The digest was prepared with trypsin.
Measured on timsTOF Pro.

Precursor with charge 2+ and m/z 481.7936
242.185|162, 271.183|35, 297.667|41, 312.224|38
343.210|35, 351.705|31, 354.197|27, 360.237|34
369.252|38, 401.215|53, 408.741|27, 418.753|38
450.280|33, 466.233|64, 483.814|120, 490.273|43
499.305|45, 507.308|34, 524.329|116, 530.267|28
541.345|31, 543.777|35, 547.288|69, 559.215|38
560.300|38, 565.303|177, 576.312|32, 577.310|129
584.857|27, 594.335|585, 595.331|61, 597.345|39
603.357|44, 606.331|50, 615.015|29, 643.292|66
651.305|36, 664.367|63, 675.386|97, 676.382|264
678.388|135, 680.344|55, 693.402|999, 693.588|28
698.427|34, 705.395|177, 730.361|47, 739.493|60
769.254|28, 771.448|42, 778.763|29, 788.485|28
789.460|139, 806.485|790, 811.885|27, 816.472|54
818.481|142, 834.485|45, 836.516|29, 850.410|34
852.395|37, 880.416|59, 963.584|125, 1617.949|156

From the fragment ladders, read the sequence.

Converting the precursor at m/z 481.7936 (2+) to neutral mass gives 961.573 Da.

y series read C-terminus first; origin at water plus a proton (19.018):
y 360.237: +341.219 = residues not identified by this step
y 507.308: +147.071 = F
y 594.335: +87.027 = S
y 693.402: +99.067 = V
y 806.485: +113.083 = L/I
Remainder from the last y ion to MH+: 156.09 = V with the terminal +57.02

The b series goes from the N-terminus, and its starting value is a proton (1.007):
b 369.252: +368.245 = residues not identified by this step
b 603.357: +234.105 = a gap (could be A + Y, or F + S, or H + P, in either order)
b 816.472: +213.115 = a gap (could be G + R, or N + V, in either order)
Remaining mass between the last b ion and MH+ - H2O: 128.10 = K

That gives [Carbamidomethyl]-VLVSF[gap 213.115]K; these steps do not settle the rest. Any L could be I.

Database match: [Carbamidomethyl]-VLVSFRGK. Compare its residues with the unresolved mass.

213.115 = RG (calculated 213.123)
Peptide mass: 961.571 Da (calculated).

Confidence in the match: fairly high
What each peak is: a2 242.185; y5 2+ 297.667; y3-NH3 343.210; y3 360.237; b3 369.252; b7 2+ 408.741; y4-NH3 490.273; y4 507.308; y5-NH3 577.310; y5 594.335; b5 603.357; y6-H2O 675.386; y6-NH3 676.382; y6 693.402; y7-H2O 788.485; y7-NH3 789.460; y7 806.485; b7 816.472